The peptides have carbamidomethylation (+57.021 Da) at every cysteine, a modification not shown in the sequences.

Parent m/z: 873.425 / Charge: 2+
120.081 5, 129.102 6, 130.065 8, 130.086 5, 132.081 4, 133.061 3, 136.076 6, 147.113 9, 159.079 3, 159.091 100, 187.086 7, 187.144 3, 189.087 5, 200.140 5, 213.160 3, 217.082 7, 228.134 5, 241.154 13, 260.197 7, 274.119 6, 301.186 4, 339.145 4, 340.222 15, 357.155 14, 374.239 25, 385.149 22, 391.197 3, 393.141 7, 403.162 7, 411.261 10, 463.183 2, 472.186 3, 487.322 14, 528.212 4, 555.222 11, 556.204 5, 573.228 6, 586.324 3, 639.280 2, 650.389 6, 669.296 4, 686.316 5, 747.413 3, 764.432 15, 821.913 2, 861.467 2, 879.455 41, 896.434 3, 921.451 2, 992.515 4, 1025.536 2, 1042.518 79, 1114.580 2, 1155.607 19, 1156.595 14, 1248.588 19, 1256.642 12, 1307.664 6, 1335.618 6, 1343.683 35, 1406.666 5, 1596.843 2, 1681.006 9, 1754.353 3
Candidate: DTWSTLYDNYINLK
Match confidence: confident, 99%
Other contenders: none found
Modifications: none
Theoretical neutral mass: 1744.8308 Da
Cleavages seen: 12 of 13
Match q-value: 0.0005
Species: Flavobacterium johnsoniae
Measured neutral mass: 1744.835 Da
Order not shown by the fragments: D1-T2
Fragment ions: 129.102: y(1)-H2O | 130.086: y(1)-NH3 | 136.076: immonium Y | 147.113: y(1) | 159.091: immonium W | 189.087: a(2) | 200.140: internal IN-CO | 217.082: b(2) | 228.134: internal IN | 260.197: y(2) | 274.119: internal WS | 374.239: y(3) | 385.149: b(3)-H2O | 391.197: internal NYI | 393.141: internal YDN | 403.162: b(3) | 472.186: b(4)-H2O | 487.322: y(4) | 556.204: internal YDNY | 573.228: b(5)-H2O | 650.389: y(5) | 686.316: b(6)-H2O | 764.432: y(6) | 879.455: y(7) | 1042.518: y(8) | 1155.607: y(9) | 1256.642: y(10) | 1343.683: y(11)

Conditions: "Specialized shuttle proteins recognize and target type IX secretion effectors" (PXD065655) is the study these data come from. Organism: Flavobacterium johnsoniae. Sample details: strain: CJ1827 (streptomycin-resistant derivative of ATCC 17061); material: cell lysate; medium: Casitone Yeast Extract (CYE); extract: anti-GFP co-immunoprecipitation after DSSO cross-linking. Enzyme used for proteolysis: trypsin. Acquisition was done on Q Exactive Plus. The software merged each recognised isotope cluster into one peak at charge 1.